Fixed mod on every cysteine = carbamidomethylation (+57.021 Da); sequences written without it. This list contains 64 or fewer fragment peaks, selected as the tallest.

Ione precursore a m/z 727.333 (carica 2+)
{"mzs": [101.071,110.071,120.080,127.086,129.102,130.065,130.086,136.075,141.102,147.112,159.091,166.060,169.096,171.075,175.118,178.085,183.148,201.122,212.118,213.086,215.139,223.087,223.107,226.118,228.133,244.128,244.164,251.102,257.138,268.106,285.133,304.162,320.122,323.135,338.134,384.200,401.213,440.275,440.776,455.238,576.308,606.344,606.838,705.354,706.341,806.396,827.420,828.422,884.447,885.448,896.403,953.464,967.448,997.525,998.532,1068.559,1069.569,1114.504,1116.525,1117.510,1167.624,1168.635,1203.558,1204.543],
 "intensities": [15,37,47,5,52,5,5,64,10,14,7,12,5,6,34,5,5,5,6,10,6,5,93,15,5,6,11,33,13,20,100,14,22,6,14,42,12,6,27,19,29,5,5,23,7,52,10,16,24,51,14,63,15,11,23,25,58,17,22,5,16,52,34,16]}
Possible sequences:
* SYSYFTESINSR (very high)
Mods: none
Chemical formula: C64H92N16O23
Calculated monoisotopic mass: 1452.6521 Da
Share of listed intensity explained: 38%
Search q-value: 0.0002
Observed mass: 1452.651 Da
Order not fixed by the main ion series: S1-Y2, S8-S11
Assignments:
m/z 120.080: immonium F
m/z 136.075: immonium Y
m/z 175.118: y(1)+
m/z 223.107: a(2)+
m/z 251.102: b(2)+
m/z 320.122: b(3)-H2O+
m/z 338.134: b(3)+
m/z 576.308: y(5)+
m/z 705.354: y(6)+
m/z 806.396: y(7)+
m/z 953.464: y(8)+
m/z 1116.525: y(9)+
m/z 1203.558: y(10)+

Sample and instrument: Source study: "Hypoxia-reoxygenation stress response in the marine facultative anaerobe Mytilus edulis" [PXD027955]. The origin of the sample is Mytilus edulis. Experimental condition: material: digestive gland mitochondria; extract: phosphoprotein enrichment; treatment: hypoxia-reoxygenation (10 min anoxia, 15 min reoxygenation). The peptides result from digestion with trypsin. These spectra were measured on Q Exactive.